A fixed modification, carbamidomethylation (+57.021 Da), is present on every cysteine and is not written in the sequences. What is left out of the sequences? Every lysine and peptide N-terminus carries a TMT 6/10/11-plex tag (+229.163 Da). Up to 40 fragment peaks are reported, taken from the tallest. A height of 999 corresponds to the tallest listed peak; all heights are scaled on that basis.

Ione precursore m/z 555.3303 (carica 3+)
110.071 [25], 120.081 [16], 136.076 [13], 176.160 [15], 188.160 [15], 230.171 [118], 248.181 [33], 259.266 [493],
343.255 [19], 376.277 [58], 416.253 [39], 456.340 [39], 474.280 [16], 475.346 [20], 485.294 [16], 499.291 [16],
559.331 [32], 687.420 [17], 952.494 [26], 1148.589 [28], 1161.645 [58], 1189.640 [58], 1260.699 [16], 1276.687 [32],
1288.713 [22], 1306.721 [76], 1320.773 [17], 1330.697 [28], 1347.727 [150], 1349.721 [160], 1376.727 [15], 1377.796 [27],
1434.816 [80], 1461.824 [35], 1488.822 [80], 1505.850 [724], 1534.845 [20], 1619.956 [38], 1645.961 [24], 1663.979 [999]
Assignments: no assignments
Match: unidentified
Observed mass: 1662.969 Da

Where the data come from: Organism: Bacillus subtilis PY79. Conditions of this sample: strain: PY79; material: mature spores; extract: high pH reversed-phase peptide fraction; fraction: 4. Enzyme used for proteolysis: trypsin. Spectra were acquired on Orbitrap Fusion.